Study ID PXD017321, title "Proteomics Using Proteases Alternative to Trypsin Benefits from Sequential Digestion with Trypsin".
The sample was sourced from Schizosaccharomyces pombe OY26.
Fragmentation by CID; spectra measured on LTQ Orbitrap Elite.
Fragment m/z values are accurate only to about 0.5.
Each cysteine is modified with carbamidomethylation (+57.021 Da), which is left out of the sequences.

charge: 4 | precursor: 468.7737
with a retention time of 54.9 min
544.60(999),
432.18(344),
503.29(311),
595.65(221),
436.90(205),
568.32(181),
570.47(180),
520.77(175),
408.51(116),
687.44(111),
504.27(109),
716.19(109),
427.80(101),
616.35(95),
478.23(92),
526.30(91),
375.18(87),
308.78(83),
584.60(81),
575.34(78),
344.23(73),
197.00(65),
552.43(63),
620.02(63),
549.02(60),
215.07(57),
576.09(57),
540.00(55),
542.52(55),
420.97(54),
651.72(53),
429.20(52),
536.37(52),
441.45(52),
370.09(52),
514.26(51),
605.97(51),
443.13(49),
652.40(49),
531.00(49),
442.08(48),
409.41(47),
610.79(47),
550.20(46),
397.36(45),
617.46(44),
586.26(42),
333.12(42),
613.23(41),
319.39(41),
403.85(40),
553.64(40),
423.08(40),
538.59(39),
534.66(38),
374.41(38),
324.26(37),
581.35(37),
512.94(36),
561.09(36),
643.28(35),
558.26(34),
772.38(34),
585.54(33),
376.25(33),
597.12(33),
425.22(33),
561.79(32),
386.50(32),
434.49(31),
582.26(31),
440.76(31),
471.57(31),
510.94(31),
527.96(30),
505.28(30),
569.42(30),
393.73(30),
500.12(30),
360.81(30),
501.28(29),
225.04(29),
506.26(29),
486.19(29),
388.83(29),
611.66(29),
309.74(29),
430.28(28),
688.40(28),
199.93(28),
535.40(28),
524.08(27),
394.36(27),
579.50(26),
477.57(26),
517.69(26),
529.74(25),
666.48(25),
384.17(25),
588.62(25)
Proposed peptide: EIAKKLTCAAVAIKRAE
Probability: 0.99
Mods: only the fixed ones | Precursor error: -0.3 ppm | Explained intensity: 20% | Backbone bonds with an ion: 7 of 16 | Species: Schizosaccharomyces pombe | Neutral mass: 1871.066 Da
Marked peaks:
375.18	y3
503.29	y4
616.35	y5
308.78	y5(2+)
687.44	y6
595.65	y11(2+)
716.19	y13(2+)
570.47	b5
504.27	y4 isotope
617.46	y5 isotope
688.40	y6 isotope